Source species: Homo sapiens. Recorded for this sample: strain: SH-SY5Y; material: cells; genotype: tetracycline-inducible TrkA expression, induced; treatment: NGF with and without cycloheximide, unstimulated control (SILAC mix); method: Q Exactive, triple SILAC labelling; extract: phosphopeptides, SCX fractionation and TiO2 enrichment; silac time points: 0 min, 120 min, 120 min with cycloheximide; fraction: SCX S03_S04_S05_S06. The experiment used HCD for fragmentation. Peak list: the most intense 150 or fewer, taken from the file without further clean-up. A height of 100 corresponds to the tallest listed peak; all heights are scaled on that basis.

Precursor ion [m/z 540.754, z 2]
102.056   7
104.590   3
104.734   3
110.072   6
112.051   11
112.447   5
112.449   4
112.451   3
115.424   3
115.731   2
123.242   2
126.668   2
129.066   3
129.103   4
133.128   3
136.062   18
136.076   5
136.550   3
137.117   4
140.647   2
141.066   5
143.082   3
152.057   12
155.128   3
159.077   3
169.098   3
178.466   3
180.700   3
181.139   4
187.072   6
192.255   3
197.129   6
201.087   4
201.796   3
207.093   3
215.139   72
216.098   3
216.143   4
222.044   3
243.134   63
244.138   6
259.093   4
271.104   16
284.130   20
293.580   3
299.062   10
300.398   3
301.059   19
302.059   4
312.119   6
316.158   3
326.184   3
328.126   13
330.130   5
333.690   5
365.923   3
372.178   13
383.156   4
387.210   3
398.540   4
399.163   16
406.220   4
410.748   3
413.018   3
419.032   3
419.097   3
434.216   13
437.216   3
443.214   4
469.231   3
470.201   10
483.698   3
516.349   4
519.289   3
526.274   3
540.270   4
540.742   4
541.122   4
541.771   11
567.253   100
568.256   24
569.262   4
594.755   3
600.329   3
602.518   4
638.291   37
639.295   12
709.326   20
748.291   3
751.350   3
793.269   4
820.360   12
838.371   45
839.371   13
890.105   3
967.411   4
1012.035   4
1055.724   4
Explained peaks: 271.104 (y2 +HD); 328.126 (y3 +G); 399.163 (y4 +A); 470.201 (y5 +A); 567.253 (y6 +P); 284.130 (y6++); 638.291 (y7 +A); 709.326 (y8 +A); 838.371 (y9 +E); 967.411 (y10 +E); 243.134 (b2 +LE); 372.178 (b3 +E); 443.214 (b4 +A); 820.360 (y9-H2O); 215.139 (a2); 129.066 (AG internal); 143.082 (AA internal); 169.098 (AP internal); 201.087 (EA internal); 259.093 (EE internal); 312.119 (EEA-H2O internal); 330.130 (EEA internal); 434.216 (PAAGH internal); 102.056 (immonium E); 110.072 (immonium H); 216.143 (a2 13C); 244.138 (b2 13C); 568.256 (y6 13C); 569.262 (y6 13C2); 639.295 (y7 13C); 839.371 (y9 13C)
Hits:
1) LEEAAPAAGHD - 99%
PTMs: none
Chemical formula: C45H69N13O18
Share of listed intensity explained: 66%
From protein: Serine/threonine-protein kinase LMTK1 (AATK, Q6ZMQ8)
Position in protein: 534-544
Protein's organism: Homo sapiens
Precursor neutral mass: 1079.493 Da
Order not shown by the fragments: H10-D11